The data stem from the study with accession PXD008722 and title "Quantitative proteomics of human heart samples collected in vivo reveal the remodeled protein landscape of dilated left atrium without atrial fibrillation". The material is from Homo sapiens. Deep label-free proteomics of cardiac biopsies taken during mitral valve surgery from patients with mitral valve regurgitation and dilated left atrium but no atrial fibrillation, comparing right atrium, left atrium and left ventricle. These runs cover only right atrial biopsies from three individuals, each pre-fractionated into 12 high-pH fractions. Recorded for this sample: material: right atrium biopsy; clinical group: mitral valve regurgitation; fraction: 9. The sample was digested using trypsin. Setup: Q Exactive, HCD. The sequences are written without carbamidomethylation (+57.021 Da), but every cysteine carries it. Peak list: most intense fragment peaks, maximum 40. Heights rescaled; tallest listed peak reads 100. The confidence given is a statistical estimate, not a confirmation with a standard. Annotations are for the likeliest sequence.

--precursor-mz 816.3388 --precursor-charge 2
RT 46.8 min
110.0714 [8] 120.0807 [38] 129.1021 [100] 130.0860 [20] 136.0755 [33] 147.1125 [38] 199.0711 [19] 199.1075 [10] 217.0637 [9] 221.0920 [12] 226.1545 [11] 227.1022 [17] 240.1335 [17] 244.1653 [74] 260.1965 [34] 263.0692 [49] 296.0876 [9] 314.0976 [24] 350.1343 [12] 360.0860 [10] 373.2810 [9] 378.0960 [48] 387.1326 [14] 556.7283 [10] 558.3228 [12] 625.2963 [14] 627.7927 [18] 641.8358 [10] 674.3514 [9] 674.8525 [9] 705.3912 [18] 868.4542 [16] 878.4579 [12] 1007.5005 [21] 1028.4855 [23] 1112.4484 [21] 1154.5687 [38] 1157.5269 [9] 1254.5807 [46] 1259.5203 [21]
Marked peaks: 129.10 -> y1-18, 244.17 -> y2, 263.07 -> b2, 378.10 -> b3, 1254.58 -> y10, 120.08 -> imm(F), 147.11 -> y1, 136.08 -> imm(Y), 314.10 -> b3-64, 1028.49 -> y8, 130.09 -> y1-17, 199.07 -> b2-64, 627.79 -> y10^2+, 705.39 -> y6, 227.10 -> internal PE, 868.45 -> y7, 387.13 -> internal PEC, 558.32 -> y5, 226.15 -> y2-18, 199.11 -> internal PE-28, 360.09 -> b3-18, 1157.53 -> y9
Peptide candidates:
1. M(ox)DDPECYFNSLPK (0.99)
Mods: oxidation on M1
Molecular formula: C70H102N16O25S2
Error: -0.8 ppm
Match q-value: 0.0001
From protein: Kynurenine--oxoglutarate transaminase 3 (KYAT3, Q6YP21)
Protein positions: 332-344
Precursor neutral mass: 1630.663 Da
Residues whose order the peaks leave open: M1-D2, N9-L11